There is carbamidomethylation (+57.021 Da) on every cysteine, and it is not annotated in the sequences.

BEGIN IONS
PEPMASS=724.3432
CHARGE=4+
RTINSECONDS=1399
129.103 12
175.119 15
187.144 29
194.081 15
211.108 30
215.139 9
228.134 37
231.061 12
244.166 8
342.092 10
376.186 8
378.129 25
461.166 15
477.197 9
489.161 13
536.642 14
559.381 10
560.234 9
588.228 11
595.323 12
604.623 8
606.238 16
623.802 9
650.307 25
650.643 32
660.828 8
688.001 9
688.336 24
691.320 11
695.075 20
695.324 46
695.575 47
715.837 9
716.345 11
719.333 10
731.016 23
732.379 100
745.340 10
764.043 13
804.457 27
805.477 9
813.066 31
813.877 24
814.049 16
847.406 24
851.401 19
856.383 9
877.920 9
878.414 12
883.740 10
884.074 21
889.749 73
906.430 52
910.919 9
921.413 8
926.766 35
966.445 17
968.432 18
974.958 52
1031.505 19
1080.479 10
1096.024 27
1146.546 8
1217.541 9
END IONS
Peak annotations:
- y1 +R, 175.119
- y5, 595.323
- y6 +H, 732.379
- y7 +D, 847.406
- y10^2 +RQD, 623.802
- y12^2 +NE, 745.340
- y13^2 +H, 813.877
- y14^2 +K, 877.920
- y15^2 +G, 906.430
- y15^3, 604.623
- y16^2 +H, 974.958
- y16^3, 650.307
- y17^2 +I, 1031.505
- y17^3, 688.001
- y18^2 +E, 1096.024
- y18^3, 731.016
- y19^3 +V, 764.043
- y20^3 +F, 813.066
- y21^3 +D, 851.401
- y22^3 +D, 889.749
- b2 +VQ, 228.134
- b22^3, 878.414
- y16-17^2, 966.445
- b2-17, 211.108
- b5-17, 588.228
- internal DD, 231.061
- internal FVE, 376.186
- internal DDF, 378.129
- internal DDFV, 477.197
- y16^3+i, 650.643
Top candidate: VQDDFVEIHGKHNERQDDHGYISR
How sure: very high, 99%
Theoretical neutral mass: 2893.3492 Da; Intensity explained: 58%; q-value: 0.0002; Taxon: Homo sapiens

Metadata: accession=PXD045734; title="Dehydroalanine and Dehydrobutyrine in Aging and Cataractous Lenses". Species of origin: Homo sapiens. Experimental condition: material: lens fiber cells; extract: urea-insoluble fraction. Enzyme used for proteolysis: trypsin. How were the spectra acquired? On Q Exactive, using HCD.